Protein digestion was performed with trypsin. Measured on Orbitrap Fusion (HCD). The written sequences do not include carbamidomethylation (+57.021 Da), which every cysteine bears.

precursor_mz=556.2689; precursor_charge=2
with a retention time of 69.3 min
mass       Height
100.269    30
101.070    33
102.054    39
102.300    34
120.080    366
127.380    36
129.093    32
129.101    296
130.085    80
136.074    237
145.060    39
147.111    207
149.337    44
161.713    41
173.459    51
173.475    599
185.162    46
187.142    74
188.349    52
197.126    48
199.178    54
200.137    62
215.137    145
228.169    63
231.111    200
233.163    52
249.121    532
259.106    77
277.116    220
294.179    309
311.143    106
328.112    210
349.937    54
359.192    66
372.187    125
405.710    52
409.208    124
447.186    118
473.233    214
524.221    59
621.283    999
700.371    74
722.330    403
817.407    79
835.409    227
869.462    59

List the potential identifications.
EFLTPDDFK [almost certain]

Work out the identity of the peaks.
102.054 [a1+], 120.080 [F immonium], 129.101 [y1-H2O+], 130.085 [y1-NH3+], 147.111 [y1+], 187.142 [internal LT-CO], 197.126 [internal LT-H2O], 215.137 [internal LT], 249.121 [a2+], 259.106 [b2-H2O+], 277.116 [b2+], 294.179 [y2+], 311.143 [y5++], 328.112 [internal PDD], 372.187 [b3-H2O+], 409.208 [y3+], 473.233 [b4-H2O+], 621.283 [y5+], 722.330 [y6+], 817.407 [y7-H2O+], 835.409 [y7+]

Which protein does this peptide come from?
Aminopeptidase (ROHU_016448, A0A498NJS0), residues 439 to 447; the same sequence is also encoded elsewhere (other genes: 1).

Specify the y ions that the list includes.
y1, y2, y3, y5, y6 and y7.

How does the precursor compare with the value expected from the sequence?
The deviation from the calculated m/z of 556.2689 is -0.1 ppm.